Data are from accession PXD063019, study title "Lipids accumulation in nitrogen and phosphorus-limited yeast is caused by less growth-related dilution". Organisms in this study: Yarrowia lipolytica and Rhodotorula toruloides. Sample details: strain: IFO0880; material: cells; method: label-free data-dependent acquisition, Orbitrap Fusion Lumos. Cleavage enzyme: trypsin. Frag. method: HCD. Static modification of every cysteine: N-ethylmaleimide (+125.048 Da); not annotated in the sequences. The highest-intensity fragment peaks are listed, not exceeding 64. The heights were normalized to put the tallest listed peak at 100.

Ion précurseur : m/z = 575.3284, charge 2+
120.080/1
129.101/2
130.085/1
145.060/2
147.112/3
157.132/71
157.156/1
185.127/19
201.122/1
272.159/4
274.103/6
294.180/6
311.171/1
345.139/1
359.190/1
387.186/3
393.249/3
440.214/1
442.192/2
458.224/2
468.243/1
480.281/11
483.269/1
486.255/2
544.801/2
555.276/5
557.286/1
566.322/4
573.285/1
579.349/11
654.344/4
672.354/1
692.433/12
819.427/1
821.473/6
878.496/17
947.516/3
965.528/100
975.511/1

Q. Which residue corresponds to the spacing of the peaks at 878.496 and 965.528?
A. Difference 87.032, in line with serine (S) (residue mass 87.032).

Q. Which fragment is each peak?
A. 147.112 y1, 294.180 y2, 393.249 y3, 480.281 y4, 579.349 y5, 692.433 y6, 821.473 y7, 878.496 y8, 965.528 y9, 483.269 y9²⁺, 185.127 b2, 272.159 b3, 458.224 b5, 129.101 y1-H2O, 130.085 y1-NH3, 947.516 y9-H2O, 311.171 b4-H2O, 440.214 b5-H2O, 157.132 a2, 566.322 parent-H2O²⁺, 145.060 int(SG), 201.122 int(IS), 274.103 int(SGE), 387.186 int(ISGE), 120.080 immonium F

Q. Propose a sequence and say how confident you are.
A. AISGEIVSVFK, 99%

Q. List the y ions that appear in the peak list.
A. y1, y2, y3, y4, y5, y6, y7, y8 and y9.

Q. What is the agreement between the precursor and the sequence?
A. m/z calculated: 575.3293. Resulting error: -1.6 ppm.